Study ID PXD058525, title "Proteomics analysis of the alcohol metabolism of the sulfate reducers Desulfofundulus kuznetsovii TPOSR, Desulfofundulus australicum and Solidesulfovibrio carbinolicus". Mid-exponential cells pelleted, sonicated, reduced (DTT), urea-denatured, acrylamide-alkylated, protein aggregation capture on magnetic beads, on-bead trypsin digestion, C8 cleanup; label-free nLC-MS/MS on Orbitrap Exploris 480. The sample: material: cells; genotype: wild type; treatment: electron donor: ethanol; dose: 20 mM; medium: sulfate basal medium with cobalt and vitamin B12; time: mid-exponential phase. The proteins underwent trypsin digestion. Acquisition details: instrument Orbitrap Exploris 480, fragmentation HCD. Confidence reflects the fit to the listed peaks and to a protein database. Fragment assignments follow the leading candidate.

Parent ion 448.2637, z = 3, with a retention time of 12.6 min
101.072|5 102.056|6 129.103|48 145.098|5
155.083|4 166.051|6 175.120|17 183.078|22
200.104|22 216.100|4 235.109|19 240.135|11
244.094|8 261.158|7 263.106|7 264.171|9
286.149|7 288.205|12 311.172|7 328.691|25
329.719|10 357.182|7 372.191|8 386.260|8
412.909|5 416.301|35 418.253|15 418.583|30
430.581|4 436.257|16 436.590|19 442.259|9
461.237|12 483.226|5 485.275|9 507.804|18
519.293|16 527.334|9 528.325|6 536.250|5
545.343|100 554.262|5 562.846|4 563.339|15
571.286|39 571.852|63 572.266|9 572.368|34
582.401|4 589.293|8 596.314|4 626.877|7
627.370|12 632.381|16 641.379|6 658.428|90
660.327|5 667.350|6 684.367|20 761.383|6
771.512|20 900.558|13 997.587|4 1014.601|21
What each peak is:
mz,ion
101.072,imm(Q)
102.056,imm(E)
129.103,y1-H2O
261.158,y3
286.149,y6-H2O++
372.191,y4-H2O
442.259,precursor-H2O+++
461.237,y5
571.286,y6-H2O
572.266,y6-NH3
582.401,b6
589.293,y6
660.327,y7
761.383,y8
Hits:
- LKALGVTAQAEGGK 90%
Error: +5.7 ppm; Intensity explained: 17%; Protein match: Outer membrane protein assembly factor BamA (bamA, A0A4P6HHS7); Order taken from the database: L1-V6, A10-E11, G12-K14